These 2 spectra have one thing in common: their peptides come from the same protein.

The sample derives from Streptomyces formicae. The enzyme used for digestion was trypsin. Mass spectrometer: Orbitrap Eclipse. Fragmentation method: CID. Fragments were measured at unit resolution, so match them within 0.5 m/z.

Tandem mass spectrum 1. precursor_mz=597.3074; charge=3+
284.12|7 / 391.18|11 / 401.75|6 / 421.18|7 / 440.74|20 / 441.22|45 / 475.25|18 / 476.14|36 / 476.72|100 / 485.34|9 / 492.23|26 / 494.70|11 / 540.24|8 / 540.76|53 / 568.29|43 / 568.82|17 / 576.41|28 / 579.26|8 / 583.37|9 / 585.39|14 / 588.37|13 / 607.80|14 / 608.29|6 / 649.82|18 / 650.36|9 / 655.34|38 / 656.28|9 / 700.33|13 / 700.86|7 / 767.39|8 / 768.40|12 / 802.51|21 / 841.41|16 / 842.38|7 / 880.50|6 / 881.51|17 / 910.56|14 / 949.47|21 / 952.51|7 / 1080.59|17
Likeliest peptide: [TMTpro]-ASLPEFWYTTDR (confidence 0.99)
Assignments:
- 391.18: y3
- 401.75: b5 2+
- 421.18: y6 2+
- 475.25: b6 2+ or y4-NH3
- 492.23: y4
- 494.70: y7 2+
- 568.29: b7 2+
- 576.41: b3
- 607.80: y9 2+
- 649.82: b8 2+
- 655.34: y5
- 656.28: y5 isotope
- 700.33: b9 2+
- 802.51: b5
- 841.41: y6
- 842.38: y6 isotope
- 949.47: b6

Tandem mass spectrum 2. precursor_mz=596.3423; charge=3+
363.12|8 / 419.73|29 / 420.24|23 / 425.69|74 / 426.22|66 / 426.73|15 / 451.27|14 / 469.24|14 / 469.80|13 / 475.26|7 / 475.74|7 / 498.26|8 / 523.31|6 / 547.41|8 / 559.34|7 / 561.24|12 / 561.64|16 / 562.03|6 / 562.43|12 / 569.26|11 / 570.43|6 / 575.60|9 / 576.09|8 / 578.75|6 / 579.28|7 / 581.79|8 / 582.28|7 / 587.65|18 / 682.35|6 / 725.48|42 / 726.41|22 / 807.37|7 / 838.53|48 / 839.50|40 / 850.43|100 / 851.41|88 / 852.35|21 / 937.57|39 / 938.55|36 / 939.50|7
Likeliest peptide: [TMTpro]-SLGYLVPALAHGER (confidence 0.99)
Assignments:
- 419.73: b5 2+
- 425.69: y8 2+
- 475.26: y9 2+
- 498.26: y4
- 569.26: y5
- 682.35: y6
- 725.48: b4
- 726.41: b4 isotope
- 838.53: b5
- 850.43: y8
- 937.57: b6

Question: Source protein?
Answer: ATP-dependent helicase DinG (KY5_5930, A0A291QHB8).

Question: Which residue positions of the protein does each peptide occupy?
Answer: SLGYLVPALAHGER (53-66), ASLPEFWYTTDR (626-637).

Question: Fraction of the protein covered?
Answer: Coverage 4% (26/672 residues).